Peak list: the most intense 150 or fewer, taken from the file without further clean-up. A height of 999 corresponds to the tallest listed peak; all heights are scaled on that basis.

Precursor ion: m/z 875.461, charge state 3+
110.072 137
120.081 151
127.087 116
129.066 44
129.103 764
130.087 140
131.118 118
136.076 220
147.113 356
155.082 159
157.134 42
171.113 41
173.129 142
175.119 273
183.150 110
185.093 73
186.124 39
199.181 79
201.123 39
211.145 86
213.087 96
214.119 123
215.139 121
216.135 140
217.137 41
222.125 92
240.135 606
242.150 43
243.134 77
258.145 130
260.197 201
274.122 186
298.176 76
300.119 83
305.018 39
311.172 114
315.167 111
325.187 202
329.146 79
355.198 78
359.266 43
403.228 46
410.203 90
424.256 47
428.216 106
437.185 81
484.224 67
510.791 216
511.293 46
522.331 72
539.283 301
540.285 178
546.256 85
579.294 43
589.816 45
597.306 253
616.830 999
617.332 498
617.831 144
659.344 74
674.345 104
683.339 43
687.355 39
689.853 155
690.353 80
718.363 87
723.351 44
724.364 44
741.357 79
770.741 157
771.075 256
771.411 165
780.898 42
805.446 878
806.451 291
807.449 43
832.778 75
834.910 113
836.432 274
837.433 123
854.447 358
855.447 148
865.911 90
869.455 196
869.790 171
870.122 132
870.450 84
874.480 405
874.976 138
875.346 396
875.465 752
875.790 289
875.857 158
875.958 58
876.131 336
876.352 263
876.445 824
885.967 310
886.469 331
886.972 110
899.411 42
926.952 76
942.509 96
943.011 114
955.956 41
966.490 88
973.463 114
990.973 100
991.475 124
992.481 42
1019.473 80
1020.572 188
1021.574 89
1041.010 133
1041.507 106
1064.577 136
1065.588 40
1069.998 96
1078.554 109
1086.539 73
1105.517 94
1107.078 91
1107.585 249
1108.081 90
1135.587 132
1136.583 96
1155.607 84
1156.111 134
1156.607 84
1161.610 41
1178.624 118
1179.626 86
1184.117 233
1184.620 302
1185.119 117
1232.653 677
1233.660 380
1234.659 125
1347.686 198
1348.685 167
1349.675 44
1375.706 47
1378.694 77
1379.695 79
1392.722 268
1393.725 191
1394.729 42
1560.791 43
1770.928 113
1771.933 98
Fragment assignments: 147.113 y(1), 260.197 y(2), 359.266 y(3), 522.331 y(4), 805.446 y(7), 403.228 y(7)++, 1020.572 y(9), 510.791 y(9)++, 1232.653 y(11), 616.830 y(11)++, 1347.686 y(12), 674.345 y(12)++, 1560.791 y(14), 780.898 y(14)++, 1770.928 y(16), 885.967 y(16)++, 942.509 y(17)++, 1107.078 y(20)++, 1155.607 y(21)++, 770.741 y(21)+++, 1184.117 y(22)++, 258.145 b(2), 315.167 b(3), 741.357 b(7), 854.447 b(8), 1064.577 b(10), 1178.624 b(11), 589.816 b(11)++, 1392.722 b(13), 129.103 y(1)-H2O, 130.087 y(1)-NH3, 240.135 b(2)-H2O, 723.351 b(7)-H2O, 836.432 b(8)-H2O, 1375.706 b(13)-NH3, 869.455 p-H2O+++, 875.465 p+++, 127.087 internal-GP-CO, 155.082 internal-GP, 183.150 internal-LP-CO, 185.093 internal-DP-CO, 186.124 internal-KG, 211.145 internal-LP, 213.087 internal-DP, 214.119 internal-NV, 216.135 internal-SK, 300.119 internal-PDS, 325.187 internal-PIN, 329.146 internal-NVD, 424.256 internal-PINV, 428.216 internal-PDSK, 539.283 internal-PINVD, 540.285 internal-PPTML, 546.256 internal-PGEYV, 659.344 internal-PGEYVL, 136.076 imm(Y), 217.137 internal-SK isotope, 511.293 y(9)++ isotope, 617.332 y(11)++ isotope, 617.831 y(11)++ 2nd isotope, 771.075 y(21)+++ isotope, 771.411 y(21)+++ 2nd isotope, 806.451 y(7) isotope, 807.449 y(7) 2nd isotope, 837.433 b(8)-H2O isotope, 855.447 b(8) isotope, 869.790 p-H2O+++ isotope, 870.122 p-H2O+++ 2nd isotope, 870.450 p-H2O+++ 3rd isotope, 886.469 y(16)++ isotope, 886.972 y(16)++ 2nd isotope, 943.011 y(17)++ isotope, 1021.574 y(9) isotope, 1065.588 b(10) isotope, 1156.111 y(21)++ isotope, 1156.607 y(21)++ 2nd isotope, 1179.626 b(11) isotope, 1184.620 y(22)++ isotope, 1185.119 y(22)++ 2nd isotope, 1233.660 y(11) isotope, 1234.659 y(11) 2nd isotope, 1348.685 y(12) isotope, 1393.725 b(13) isotope, 1394.729 b(13) 2nd isotope, 1771.933 y(16) isotope
Ranking:
1) EKGPPTMLPINVDPDSKPGEYVLK (high, 99%)
Molecular formula: C118H190N28O37S
Bond coverage: 15 of 23
Protein: Protein furry homolog (FRY, Q5TBA9)
Position in protein: 45-68
Protein's organism: Homo sapiens

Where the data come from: Organism(s): Homo sapiens. Recorded for this sample: material: kidney tissue; method: LC-MS/MS, Q Exactive HF. Digestion protease: trypsin. Ions fragmented via HCD.